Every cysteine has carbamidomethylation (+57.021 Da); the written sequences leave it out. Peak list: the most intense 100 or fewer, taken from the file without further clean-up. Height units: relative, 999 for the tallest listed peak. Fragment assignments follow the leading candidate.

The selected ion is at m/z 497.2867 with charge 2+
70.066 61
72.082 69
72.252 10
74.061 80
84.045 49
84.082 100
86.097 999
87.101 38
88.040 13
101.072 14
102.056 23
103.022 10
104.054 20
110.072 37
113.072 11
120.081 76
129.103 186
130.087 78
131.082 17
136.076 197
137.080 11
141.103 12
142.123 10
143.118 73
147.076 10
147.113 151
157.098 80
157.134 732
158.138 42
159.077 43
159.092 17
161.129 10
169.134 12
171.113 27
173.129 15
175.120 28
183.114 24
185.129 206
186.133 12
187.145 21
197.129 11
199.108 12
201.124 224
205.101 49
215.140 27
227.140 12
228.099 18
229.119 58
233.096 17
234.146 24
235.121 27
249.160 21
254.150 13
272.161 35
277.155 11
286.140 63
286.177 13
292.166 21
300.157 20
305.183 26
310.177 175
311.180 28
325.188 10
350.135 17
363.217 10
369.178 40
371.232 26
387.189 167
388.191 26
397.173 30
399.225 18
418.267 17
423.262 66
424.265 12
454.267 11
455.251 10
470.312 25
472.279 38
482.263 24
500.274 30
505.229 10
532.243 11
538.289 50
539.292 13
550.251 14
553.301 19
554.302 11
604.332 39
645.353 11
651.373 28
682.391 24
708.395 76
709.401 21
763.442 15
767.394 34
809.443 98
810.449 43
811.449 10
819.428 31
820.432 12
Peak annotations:
  147.11 y1
  310.18 y2
  423.26 y3
  538.29 y4
  651.37 y5
  708.40 y6
  809.44 y7
  185.13 b2
  286.18 b3
  129.10 y1-18
  130.09 y1-17
  292.17 y2-18
  325.19 b4-18
  553.30 b6-18
  157.13 a2
  131.08 internal TG-28
  143.12 internal GL-28
  159.08 internal TG
  171.11 internal GL
  187.15 internal LT-28
  197.13 internal LT-18
  201.12 internal LD-28
  215.14 internal LT
  229.12 internal LD
  249.16 internal IY-28
  254.15 internal LTG-18
  272.16 internal LTG
  277.16 internal IY
  286.14 internal GLD
  387.19 internal TGLD
  399.23 internal GLDI
  74.06 T immonium
  84.08 K-17 immonium
  86.10 L/I immonium
  88.04 D immonium
  136.08 Y immonium
  87.10 L/I immonium isotope
  137.08 Y immonium isotope
  158.14 a2 isotope
  186.13 b2 isotope
  311.18 y2 isotope
  388.19 internal TGLD isotope
  424.27 y3 isotope
  539.29 y4 isotope
  554.30 b6-18 isotope
  709.40 y6 isotope
  810.45 y7 isotope
  811.45 y7 2nd isotope
Likeliest peptide: ALTGLDIYK
Match confidence: high, 99%
Modifications: none
Monoisotopic mass: 992.5542 Da
Intensity explained: 77%
Precursor neutral mass: 992.559 Da
Order not shown by the fragments: A1-L2

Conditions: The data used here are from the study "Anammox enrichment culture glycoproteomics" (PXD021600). The study covers Candidatus Kuenenia stuttgartensis and Candidatus Brocadia sapporoensis. Conditions of this sample: material: enrichment culture biomass. Protein digestion was performed with trypsin. MS instrument: Q Exactive | fragmentation: HCD.